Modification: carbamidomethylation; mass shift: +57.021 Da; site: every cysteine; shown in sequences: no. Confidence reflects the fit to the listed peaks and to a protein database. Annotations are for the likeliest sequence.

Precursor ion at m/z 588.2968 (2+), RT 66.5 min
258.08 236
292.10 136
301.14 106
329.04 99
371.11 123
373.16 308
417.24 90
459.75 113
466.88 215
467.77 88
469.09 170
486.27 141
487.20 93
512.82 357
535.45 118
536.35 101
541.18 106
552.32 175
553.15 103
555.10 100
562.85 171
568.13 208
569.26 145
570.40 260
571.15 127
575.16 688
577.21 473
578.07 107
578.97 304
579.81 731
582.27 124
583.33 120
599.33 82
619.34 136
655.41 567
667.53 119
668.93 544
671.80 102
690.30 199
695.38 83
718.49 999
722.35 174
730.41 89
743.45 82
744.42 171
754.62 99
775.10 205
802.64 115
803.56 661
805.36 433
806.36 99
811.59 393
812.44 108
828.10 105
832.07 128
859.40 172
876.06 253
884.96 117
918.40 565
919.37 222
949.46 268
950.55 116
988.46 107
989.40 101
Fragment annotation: y3+ +ELR (417.24) | y4+ +C (577.21) | y5+ +I (690.30) | y6+ +D (805.36) | y7+ +L (918.40) | y7++ (459.75) | b2+ +WA (258.08) | b3+ +L (371.11) | b4+ +D (486.27) | b5+ +I (599.33) | parent-H2O++ (578.97) | y4+ iso1 (578.07) | y6+ iso1 (806.36) | y7+ iso1 (919.37)
Candidate peptides:
  WALDICELR (prob. 99%)
Elemental formula: C52H82N14O15S | Precursor mass error: -1.2 ppm | Matched intensity: 23% | Bonds covered: 5 of 8 | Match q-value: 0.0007 | Precursor neutral mass: 1174.579 Da

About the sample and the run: The digestion used trypsin. Frag. method: CID. Expect fragment mass errors of up to 0.5 m/z.